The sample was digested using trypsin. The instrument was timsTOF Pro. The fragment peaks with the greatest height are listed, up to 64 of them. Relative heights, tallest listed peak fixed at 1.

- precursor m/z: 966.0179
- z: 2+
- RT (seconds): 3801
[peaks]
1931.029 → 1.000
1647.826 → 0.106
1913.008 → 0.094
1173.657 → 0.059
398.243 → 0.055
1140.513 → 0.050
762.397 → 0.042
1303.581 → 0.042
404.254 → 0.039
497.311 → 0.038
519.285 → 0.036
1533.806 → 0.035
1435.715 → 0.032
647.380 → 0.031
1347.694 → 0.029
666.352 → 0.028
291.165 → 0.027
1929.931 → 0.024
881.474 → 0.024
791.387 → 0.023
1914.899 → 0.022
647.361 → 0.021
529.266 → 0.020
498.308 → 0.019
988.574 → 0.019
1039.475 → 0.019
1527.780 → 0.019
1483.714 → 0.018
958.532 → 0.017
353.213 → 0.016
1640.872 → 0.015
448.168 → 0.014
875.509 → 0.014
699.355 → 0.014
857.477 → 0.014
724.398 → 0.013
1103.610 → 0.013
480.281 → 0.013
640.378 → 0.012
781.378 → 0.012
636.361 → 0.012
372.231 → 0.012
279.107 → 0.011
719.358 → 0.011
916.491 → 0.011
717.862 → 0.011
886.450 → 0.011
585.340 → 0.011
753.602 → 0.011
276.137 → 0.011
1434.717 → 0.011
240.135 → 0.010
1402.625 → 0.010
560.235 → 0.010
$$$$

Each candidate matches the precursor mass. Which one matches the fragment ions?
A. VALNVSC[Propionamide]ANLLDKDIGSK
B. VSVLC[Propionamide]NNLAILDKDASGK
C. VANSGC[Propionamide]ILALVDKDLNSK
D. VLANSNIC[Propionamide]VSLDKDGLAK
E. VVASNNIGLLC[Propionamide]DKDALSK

Candidate A: VALNVSC[Propionamide]ANLLDKDIGSK.

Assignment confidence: confident
Matched peaks: 291.17 -> y3, 398.24 -> b4, 404.25 -> y4, 480.28 -> b5-NH3, 497.31 -> b5, 519.29 -> y5, 647.38 -> y6, 717.86 -> y13++, 762.40 -> y7, 857.48 -> y8-H2O, 916.49 -> y17++, 988.57 -> y9, 1173.66 -> y11, 1347.69 -> y12, 1434.72 -> y13, 1527.78 -> b14, 1533.81 -> y14, 1640.87 -> b15, 1647.83 -> y15, 1931.03 -> prec